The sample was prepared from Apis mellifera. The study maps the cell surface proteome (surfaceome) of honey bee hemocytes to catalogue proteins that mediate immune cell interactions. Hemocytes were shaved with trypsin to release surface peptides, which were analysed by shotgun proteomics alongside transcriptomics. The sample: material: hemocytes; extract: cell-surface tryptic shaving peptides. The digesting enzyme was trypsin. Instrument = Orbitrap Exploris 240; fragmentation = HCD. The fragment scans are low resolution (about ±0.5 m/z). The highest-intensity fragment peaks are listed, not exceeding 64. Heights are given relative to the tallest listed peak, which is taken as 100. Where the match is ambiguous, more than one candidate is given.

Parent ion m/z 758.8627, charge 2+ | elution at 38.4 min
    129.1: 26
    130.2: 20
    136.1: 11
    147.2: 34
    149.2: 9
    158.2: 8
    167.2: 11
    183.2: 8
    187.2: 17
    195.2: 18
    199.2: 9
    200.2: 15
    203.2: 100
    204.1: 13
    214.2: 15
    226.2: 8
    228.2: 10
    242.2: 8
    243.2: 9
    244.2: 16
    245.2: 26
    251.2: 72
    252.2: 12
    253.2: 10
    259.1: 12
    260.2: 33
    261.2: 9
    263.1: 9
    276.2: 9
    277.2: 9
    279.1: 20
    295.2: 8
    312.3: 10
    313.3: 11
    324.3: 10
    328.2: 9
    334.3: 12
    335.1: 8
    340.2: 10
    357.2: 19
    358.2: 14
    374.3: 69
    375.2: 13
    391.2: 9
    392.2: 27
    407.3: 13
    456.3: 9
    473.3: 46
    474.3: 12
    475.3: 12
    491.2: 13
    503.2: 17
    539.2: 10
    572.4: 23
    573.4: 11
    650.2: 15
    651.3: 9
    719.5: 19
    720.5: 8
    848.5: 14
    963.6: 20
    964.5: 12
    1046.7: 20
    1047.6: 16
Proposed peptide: FMQM(ox)DEFVVNLK - secure, 99%
Chemical formula: C68H105N15O20S2 | Cleavages seen: 10 of 11 | From protein: Hexamerin 70b (Hex70b, Q6J4Q1) | Residues: 538-549 | Organism: Apis mellifera | Precursor neutral mass: 1515.711 Da | Order taken from the database: F1-M2
Peak identities:
    129.1: 26 [y1-H2O]
    130.2: 20 [?]
    136.1: 11 [?]
    147.2: 34 [y1]
    149.2: 9 [?]
    158.2: 8 [?]
    167.2: 11 [?]
    183.2: 8 [?]
    187.2: 17 [?]
    195.2: 18 [?]
    199.2: 9 [?]
    200.2: 15 [?]
    203.2: 100 [?]
    204.1: 13 [?]
    214.2: 15 [?]
    226.2: 8 [?]
    228.2: 10 [?]
    242.2: 8 [y2-H2O]
    243.2: 9 [y2-NH3]
    244.2: 16 [?]
    245.2: 26 [?]
    251.2: 72 [a2]
    252.2: 12 [?]
    253.2: 10 [?]
    259.1: 12 [?]
    260.2: 33 [y2]
    261.2: 9 [?]
    263.1: 9 [?]
    276.2: 9 [?]
    277.2: 9 [?]
    279.1: 20 [b2]
    295.2: 8 [?]
    312.3: 10 [?]
    313.3: 11 [?]
    324.3: 10 [?]
    328.2: 9 [?]
    334.3: 12 [?]
    335.1: 8 [?]
    340.2: 10 [?]
    357.2: 19 [y3-NH3]
    358.2: 14 [?]
    374.3: 69 [y3]
    375.2: 13 [y3 isotope]
    391.2: 9 [?]
    392.2: 27 [?]
    407.3: 13 [b3]
    456.3: 9 [y4-NH3]
    473.3: 46 [y4]
    474.3: 12 [y4 isotope]
    475.3: 12 [?]
    491.2: 13 [?]
    503.2: 17 [?]
    539.2: 10 [?]
    572.4: 23 [y5]
    573.4: 11 [y5 isotope]
    650.2: 15 [?]
    651.3: 9 [?]
    719.5: 19 [y6]
    720.5: 8 [y6 isotope]
    848.5: 14 [y7]
    963.6: 20 [y8]
    964.5: 12 [y8 isotope]
    1046.7: 20 [?]
    1047.6: 16 [?]